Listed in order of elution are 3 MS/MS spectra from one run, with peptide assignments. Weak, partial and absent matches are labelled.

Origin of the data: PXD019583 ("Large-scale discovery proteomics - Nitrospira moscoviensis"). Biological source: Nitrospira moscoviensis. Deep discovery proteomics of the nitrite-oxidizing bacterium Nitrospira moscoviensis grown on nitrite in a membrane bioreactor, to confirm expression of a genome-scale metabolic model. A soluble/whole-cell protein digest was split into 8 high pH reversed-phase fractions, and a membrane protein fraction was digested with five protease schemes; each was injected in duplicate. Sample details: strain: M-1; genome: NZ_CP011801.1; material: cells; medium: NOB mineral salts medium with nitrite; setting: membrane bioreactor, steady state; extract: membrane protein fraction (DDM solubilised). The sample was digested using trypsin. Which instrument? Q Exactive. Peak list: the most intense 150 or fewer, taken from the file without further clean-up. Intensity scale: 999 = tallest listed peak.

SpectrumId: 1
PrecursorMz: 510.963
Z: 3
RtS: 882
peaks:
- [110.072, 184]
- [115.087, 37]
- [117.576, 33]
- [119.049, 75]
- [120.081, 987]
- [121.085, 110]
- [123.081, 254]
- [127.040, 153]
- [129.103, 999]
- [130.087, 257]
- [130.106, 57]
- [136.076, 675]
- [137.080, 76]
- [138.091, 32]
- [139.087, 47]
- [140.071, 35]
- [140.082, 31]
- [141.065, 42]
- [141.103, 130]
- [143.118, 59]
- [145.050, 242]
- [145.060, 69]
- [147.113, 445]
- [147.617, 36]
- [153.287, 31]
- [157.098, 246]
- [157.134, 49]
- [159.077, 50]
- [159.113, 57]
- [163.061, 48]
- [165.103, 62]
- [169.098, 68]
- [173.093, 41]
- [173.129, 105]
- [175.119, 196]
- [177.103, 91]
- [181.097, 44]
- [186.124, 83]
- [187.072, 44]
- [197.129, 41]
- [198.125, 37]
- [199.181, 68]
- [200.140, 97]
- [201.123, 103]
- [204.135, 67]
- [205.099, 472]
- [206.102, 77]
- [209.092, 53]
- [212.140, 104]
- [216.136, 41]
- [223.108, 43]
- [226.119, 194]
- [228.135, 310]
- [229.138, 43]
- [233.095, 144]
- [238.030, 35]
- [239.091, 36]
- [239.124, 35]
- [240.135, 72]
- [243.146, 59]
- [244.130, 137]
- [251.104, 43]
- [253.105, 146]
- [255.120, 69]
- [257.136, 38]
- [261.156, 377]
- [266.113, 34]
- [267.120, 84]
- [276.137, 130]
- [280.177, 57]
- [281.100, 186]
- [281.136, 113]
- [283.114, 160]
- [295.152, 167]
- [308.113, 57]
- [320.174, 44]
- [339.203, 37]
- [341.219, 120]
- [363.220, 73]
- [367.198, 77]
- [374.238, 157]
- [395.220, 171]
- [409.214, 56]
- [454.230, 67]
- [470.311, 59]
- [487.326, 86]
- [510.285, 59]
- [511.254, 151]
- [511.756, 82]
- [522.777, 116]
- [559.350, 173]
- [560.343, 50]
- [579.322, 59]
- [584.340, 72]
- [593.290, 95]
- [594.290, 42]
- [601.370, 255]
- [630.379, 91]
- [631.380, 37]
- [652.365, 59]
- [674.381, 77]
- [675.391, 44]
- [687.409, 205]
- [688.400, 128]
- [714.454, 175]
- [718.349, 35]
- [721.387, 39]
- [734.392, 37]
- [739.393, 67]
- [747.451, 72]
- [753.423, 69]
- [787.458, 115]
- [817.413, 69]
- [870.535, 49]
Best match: M[Oxidation]KAK[Carbamidomethyl]EGVINLLNK
Reliability: 55%
Also possible: M[Oxidation]KAKE[Carbamidomethyl]GVINLLNK 15%
Positional isomers that this scan does not fully resolve.
Observed mass: 1529.867 Da
Interpreted peaks (best match): 129.103 is y1-H2O; 147.113 is y1; 261.156 is y2; 130.087 is y1-NH3; 601.370 is y5; 714.454 is y6; 374.238 is y3; 244.130 is y2-NH3; 276.137 is b2; 522.777 is b9++; 212.140 is b2-CH4SO; 487.326 is y4; 584.340 is y5-NH3; 753.423 is b7-CH4SO; 817.413 is b7; 579.322 is b10++; 243.146 is y2-H2O; 130.106 is y1-H2O 13C; 409.214 is b7++; 870.535 is y8; 718.349 is b6

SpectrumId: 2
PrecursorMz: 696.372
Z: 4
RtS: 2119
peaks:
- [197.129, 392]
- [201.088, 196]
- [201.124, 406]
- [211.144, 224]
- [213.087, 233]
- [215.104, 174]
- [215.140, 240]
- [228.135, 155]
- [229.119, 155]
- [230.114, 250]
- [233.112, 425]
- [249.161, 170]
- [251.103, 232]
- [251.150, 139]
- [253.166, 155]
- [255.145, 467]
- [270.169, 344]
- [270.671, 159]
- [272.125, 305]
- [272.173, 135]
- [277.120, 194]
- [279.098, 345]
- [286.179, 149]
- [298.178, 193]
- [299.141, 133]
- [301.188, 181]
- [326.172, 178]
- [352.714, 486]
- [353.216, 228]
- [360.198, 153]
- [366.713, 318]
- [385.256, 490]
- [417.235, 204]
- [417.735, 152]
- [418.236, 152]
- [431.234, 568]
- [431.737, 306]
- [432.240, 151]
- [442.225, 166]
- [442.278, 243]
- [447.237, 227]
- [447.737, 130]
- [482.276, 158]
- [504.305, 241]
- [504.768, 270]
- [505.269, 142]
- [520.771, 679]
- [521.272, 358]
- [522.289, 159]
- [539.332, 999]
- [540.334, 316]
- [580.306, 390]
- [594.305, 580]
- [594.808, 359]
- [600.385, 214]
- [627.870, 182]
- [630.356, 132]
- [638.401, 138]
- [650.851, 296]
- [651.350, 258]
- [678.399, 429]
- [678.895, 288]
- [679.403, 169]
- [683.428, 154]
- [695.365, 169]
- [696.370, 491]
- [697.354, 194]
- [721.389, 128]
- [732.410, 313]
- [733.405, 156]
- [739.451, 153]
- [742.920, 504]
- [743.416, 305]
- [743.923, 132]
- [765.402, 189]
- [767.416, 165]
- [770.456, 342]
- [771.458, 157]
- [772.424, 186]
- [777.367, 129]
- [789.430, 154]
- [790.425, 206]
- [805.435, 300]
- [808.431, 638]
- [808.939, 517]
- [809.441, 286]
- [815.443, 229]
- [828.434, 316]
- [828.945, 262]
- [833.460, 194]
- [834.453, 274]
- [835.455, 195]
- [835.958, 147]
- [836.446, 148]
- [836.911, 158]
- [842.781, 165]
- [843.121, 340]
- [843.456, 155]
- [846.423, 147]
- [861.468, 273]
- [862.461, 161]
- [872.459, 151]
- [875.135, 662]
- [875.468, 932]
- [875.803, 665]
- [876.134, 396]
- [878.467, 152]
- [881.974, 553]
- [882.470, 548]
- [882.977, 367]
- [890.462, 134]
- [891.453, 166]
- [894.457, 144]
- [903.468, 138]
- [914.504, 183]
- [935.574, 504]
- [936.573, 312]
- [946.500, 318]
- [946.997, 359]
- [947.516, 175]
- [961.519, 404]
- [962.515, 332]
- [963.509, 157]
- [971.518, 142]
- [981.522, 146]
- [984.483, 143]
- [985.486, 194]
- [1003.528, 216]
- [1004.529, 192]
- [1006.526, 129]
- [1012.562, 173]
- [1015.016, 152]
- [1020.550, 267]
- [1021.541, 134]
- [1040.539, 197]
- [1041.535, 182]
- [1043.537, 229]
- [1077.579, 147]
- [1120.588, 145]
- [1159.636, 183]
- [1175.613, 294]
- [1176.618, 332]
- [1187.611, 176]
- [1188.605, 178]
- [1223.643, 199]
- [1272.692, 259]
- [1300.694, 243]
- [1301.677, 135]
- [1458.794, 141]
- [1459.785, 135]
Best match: SAPLDRLHEFMETYRPVTVPGLPR selected as M+1
Reliability: 99%
Elemental formula: C125H197N35O35S | Source protein: Anthranilate synthase component 1 (trpE, A0A0K2GCN8) | Protein positions: 97-120 | Observed mass: 2781.459 Da (M+1 peak)
Interpreted peaks: 539.332 is y5; 875.468 is y22+++ 13C; 875.803 is y22+++ 13C2; 875.135 is y22+++; 808.431 is y14++; 881.974 is y15++; 882.470 is y15++ 13C; 808.939 is y14++ 13C; 935.574 is y9; 742.920 is y13++; 385.256 is y3; 255.145 is y2-NH3; 678.399 is y12++; 876.134 is y22+++ 13C3; 882.977 is y15++ 13C2; 946.997 is y16++ 13C; 270.169 is y5++; 843.121 is y21+++ 13C; 946.500 is y16++; 540.334 is y5 13C; 936.573 is y9 13C; 743.416 is y13++ 13C; 678.895 is y12++ 13C; 809.441 is y14++ 13C2; 442.278 is y4; 298.178 is int(PVT); 627.870 is y11++; 326.172 is int(PLD); 842.781 is y21+++; 270.671 is y5++ 13C; 836.911 is b14-H2O++; 482.276 is int(PLDR); 843.456 is y21+++ 13C2; 228.135 is a3; 739.451 is y7; 1015.016 is y17++; 638.401 is y6; 272.173 is y2; 743.923 is y13++ 13C2; 1006.526 is y17-NH3++

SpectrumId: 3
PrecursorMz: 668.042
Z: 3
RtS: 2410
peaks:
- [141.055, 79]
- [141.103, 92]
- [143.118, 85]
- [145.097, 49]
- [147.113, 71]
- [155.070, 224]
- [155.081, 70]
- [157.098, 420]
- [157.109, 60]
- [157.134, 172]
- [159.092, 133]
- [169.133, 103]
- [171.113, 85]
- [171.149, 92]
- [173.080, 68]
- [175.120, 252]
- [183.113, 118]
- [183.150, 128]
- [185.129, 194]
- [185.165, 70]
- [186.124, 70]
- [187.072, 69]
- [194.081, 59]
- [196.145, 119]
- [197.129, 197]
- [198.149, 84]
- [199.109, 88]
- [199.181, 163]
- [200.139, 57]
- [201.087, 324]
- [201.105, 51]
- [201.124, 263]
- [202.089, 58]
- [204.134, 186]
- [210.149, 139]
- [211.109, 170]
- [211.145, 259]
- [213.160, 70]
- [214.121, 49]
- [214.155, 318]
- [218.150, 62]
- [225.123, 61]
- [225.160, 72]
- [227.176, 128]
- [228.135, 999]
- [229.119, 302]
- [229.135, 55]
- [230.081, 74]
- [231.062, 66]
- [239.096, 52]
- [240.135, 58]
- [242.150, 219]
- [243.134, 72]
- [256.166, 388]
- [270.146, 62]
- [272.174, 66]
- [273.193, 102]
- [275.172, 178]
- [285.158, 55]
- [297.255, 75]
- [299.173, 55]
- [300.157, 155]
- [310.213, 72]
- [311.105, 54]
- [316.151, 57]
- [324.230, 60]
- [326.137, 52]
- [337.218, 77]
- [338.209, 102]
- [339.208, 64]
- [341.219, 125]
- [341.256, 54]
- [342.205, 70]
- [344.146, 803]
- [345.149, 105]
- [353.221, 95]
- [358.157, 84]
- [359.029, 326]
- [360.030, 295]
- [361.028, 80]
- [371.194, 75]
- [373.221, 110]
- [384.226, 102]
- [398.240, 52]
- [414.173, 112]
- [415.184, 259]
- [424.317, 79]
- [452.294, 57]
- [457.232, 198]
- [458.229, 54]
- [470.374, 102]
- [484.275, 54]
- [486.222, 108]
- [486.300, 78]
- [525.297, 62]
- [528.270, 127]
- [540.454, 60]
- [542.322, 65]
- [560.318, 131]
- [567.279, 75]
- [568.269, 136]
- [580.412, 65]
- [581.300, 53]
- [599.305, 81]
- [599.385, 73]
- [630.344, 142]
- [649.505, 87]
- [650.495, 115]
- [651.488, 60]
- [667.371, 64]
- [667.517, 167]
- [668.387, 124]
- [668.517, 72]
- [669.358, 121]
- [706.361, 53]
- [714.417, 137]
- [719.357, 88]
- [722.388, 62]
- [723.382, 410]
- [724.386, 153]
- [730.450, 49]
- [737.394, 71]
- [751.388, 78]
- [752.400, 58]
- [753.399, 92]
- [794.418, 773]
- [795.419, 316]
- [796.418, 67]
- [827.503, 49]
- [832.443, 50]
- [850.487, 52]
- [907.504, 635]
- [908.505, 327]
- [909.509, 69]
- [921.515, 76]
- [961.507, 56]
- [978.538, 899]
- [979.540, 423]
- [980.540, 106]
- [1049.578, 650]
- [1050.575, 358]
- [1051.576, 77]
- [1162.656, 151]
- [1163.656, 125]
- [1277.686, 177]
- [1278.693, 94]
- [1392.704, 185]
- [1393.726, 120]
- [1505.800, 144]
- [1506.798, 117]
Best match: GVVQILDDLAALAYREAK[Carbamidomethyl]
Reliability: 70%
Also possible: GVVQILDDLAALAYRE[Carbamidomethyl]AK 5%
Positional isomers that this scan does not fully resolve.
Observed mass: 2001.104 Da
Interpreted peaks (best match): 978.538 is y8; 344.146 is int(LDD); 794.418 is y6; 1049.578 is y9; 907.504 is y7; 979.540 is y8 13C; 157.098 is b2; 723.382 is y5; 256.166 is b3; 1050.575 is y9 13C; 908.505 is y7 13C; 795.419 is y6 13C; 415.184 is int(DDLA); 457.232 is int(ILDD); 204.134 is y1; 1392.704 is y12; 275.172 is y2; 1277.686 is y11; 300.157 is int(DLA); 724.386 is y5 13C; 1162.656 is y10; 1505.800 is y13; 630.344 is y11-H2O++; 560.318 is y4; 1163.656 is y10 13C; 341.219 is int(VQI); 1506.798 is y13 13C; 980.540 is y8 13C2; 345.149 is int(LDD) 13C; 384.226 is b4; 1278.693 is y11 13C; 753.399 is y13++; 1051.576 is y9 13C2; 371.194 is int(DLAA); 342.205 is int(ILD); 186.124 is y1-H2O; 909.509 is y7 13C2; 796.418 is y6 13C2; 525.297 is y9++; 961.507 is y8-NH3; 706.361 is y5-NH3